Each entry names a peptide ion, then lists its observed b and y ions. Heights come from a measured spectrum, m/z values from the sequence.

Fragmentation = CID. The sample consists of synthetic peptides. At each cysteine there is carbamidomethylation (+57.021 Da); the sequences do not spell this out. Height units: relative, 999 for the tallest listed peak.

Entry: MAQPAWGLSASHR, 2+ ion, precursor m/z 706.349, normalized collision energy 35
203.085	6	b2
312.178	14	y2
331.143	116	b3
335.685	6	y6²⁺
364.196	1	y7²⁺
399.210	58	y3
428.196	9	b4
457.236	39	y8²⁺
470.247	50	y4
492.754	19	y9²⁺
499.233	43	b5
541.281	653	y10²⁺
557.279	180	y5
605.310	118	y11²⁺
619.293	8	b12²⁺
640.828	84	y12²⁺
670.363	83	y6
685.313	207	b6
727.385	462	y7
742.334	23	b7
855.418	78	b8
913.464	203	y8
942.450	27	b9
984.501	59	y9
1013.487	30	b10
1081.554	999	y10
1100.519	18	b11
1209.612	16	y11
1237.578	41	b12
1280.649	3	y12

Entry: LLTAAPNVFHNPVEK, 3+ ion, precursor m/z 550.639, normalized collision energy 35
188.116	1	y3²⁺
227.175	556	b2
236.642	1	y4²⁺
276.155	22	y2
328.223	108	b3
362.193	115	y6²⁺
375.224	3	y3
399.260	39	b4
435.727	110	y7²⁺
472.277	63	y4
485.261	35	y8²⁺
532.798	48	b10²⁺
542.283	61	y9²⁺
567.350	6	b6
586.320	125	y5
590.809	999	y10²⁺
626.328	578	y11²⁺
638.346	3	b12²⁺
661.846	630	y12²⁺
681.393	6	b7
687.880	24	b13²⁺
723.378	204	y6
752.401	30	b14²⁺
768.912	153	y14²⁺
780.461	5	b8
870.447	70	y7
927.530	1	b9
969.515	6	y8
1064.589	1	b10
1083.558	2	y9
1178.632	1	b11
1180.611	4	y10
1251.648	1	y11

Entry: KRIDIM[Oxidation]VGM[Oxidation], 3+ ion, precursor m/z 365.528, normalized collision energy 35
143.105	9	b2²⁺
166.053	218	y1
223.075	90	y2
257.161	11	b4²⁺
285.203	2	b2
322.143	23	y3
387.221	58	b6²⁺
398.287	4	b3
436.755	282	b7²⁺
465.266	999	b8²⁺
469.179	7	y4
483.741	4	y8²⁺
513.314	5	b4
582.263	23	y5
626.398	1	b5
697.290	1	y6
773.434	1	b6
810.374	1	y7

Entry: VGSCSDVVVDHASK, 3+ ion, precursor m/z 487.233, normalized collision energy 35
147.113	69	y1
153.095	1	y3²⁺
157.097	85	b2
221.624	39	y4²⁺
234.145	57	y2
244.129	64	b3
279.138	46	y5²⁺
305.182	39	y3
328.672	266	y6²⁺
378.206	169	y7²⁺
404.160	128	b4
427.740	113	y8²⁺
442.241	147	y4
491.192	6	b5
528.770	80	y10²⁺
557.268	363	y5
578.259	54	b11²⁺
606.219	183	b6
608.785	197	y11²⁺
613.777	65	b12²⁺
652.301	340	y12²⁺
656.336	528	y6
657.293	999	b13²⁺
680.812	538	y13²⁺
705.287	310	b7
755.405	88	y7
804.356	206	b8
854.473	10	y8
903.424	11	b9
969.500	22	y9
1018.451	2	b10
1056.532	13	y10
1216.563	2	y11

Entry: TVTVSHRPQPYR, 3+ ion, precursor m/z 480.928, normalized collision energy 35
175.119	5	y1
201.123	50	b2
218.121	1	y3²⁺
282.150	1	y4²⁺
302.171	16	b3
313.169	2	b6²⁺
330.677	7	y5²⁺
338.182	1	y2
391.219	17	b7²⁺
401.239	5	b4
408.727	54	y6²⁺
435.235	6	y3
439.746	3	b8²⁺
488.271	1	b5
503.775	2	b9²⁺
520.773	184	y8²⁺
552.301	1	b10²⁺
563.294	1	y4
570.307	80	y9²⁺
620.831	999	y10²⁺
625.330	2	b6
633.833	7	b11²⁺
660.346	14	y5
670.365	11	y11²⁺
781.432	4	b7
816.448	1	y6
1006.543	1	b9

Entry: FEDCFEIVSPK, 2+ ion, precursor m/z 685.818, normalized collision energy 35
244.166	91	y2
272.179	4	y5²⁺
277.118	198	b2
331.198	559	y3
392.145	90	b3
410.234	11	y7²⁺
430.266	139	y4
490.250	10	y8²⁺
543.350	192	y5
547.763	39	y9²⁺
552.176	76	b4
612.284	34	y10²⁺
672.393	239	y6
699.244	61	b5
819.461	301	y7
828.287	106	b6
941.371	140	b7
979.492	205	y8
1040.439	531	b8
1094.519	999	y9
1127.471	106	b9
1223.561	38	y10
1224.524	23	b10

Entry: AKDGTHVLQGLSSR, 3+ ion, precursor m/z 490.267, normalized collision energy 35
158.087	3	b3²⁺
175.095	11	y3²⁺
175.119	11	y1
200.139	77	b2
231.637	4	y4²⁺
237.121	2	b5²⁺
260.148	1	y5²⁺
262.151	21	y2
305.651	36	b6²⁺
315.166	78	b3
324.177	36	y6²⁺
349.183	105	y3
355.185	134	b7²⁺
372.188	17	b4
380.719	71	y7²⁺
411.727	150	b8²⁺
430.253	24	y8²⁺
462.267	71	y4
473.235	39	b5
475.756	173	b9²⁺
498.783	30	y9²⁺
504.267	28	b10²⁺
519.289	403	y5
549.307	19	y10²⁺
560.809	41	b11²⁺
577.817	212	y11²⁺
604.325	27	b12²⁺
610.294	93	b6
635.331	999	y12²⁺
647.347	285	y6
699.378	14	y13²⁺
709.363	70	b7
760.431	163	y7
822.447	37	b8
859.500	28	y8
950.505	1	b9
996.559	2	y9
1007.527	1	b10

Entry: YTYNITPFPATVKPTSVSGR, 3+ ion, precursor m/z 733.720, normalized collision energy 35
265.118	24	b2
319.172	16	y3
352.190	1	y7²⁺
416.238	10	y8²⁺
418.241	1	y4
428.182	5	b3
505.273	2	y5
516.296	8	y10²⁺
542.225	45	b4
551.814	3	y11²⁺
600.341	40	y12²⁺
606.321	2	y6
655.309	163	b5
673.875	20	y13²⁺
703.373	50	y7
722.401	518	y14²⁺
748.893	2	b13²⁺
756.356	35	b6
772.925	999	y15²⁺
797.419	1	b14²⁺
829.467	177	y16²⁺
831.468	11	y8
886.489	183	y17²⁺
930.537	3	y9
968.020	199	y18²⁺
984.509	2	b18²⁺
1000.477	6	b8
1018.544	10	y19²⁺
1031.584	1	y10
1097.530	1	b9
1168.567	1	b10
1199.674	3	y12
1269.615	3	b11
1368.683	2	b12